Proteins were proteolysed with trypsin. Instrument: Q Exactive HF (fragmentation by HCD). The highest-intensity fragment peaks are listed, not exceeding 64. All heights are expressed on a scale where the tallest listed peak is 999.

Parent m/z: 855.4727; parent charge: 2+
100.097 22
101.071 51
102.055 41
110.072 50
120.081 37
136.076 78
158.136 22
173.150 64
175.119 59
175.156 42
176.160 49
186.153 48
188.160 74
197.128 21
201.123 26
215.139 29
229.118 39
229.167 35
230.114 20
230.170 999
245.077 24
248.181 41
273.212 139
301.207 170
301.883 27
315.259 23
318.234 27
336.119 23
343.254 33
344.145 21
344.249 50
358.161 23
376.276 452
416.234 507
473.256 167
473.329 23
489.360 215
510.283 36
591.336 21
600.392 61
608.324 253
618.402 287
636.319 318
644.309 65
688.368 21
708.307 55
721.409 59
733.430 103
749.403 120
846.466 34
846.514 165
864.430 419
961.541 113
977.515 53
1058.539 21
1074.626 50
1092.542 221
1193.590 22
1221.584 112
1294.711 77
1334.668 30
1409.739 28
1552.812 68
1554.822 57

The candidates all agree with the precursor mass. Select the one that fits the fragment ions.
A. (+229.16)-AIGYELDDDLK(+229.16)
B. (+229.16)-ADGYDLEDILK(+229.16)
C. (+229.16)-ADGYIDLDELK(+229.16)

C, namely (+229.16)-ADGYIDLDELK(+229.16). Series b and y, matched ions: 6 for A, 13 for B and 19 for C.

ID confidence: 0.99
Marked peaks:
- E immonium, 102.055
- Y immonium, 136.076
- int. ID-CO, 201.123
- int. ID, 229.118
- tag ion, 230.170
- int. DE, 245.077
- a1, 273.212
- b1, 301.207
- int. DGY, 336.119
- int. DLD, 344.145
- int. LDE, 358.161
- y1, 376.276
- b2, 416.234
- b3, 473.256
- y2, 489.360
- y3-H2O, 600.392
- a4, 608.324
- y3, 618.402
- b4, 636.319
- a5, 721.409
- y4, 733.430
- b5, 749.403
- parent-H2O^2+, 846.466
- y5, 846.514
- b6, 864.430
- y6, 961.541
- b7, 977.515
- y7, 1074.626
- b8, 1092.542
- a9, 1193.590
- b9, 1221.584
- y9, 1294.711
- b10, 1334.668
- y10, 1409.739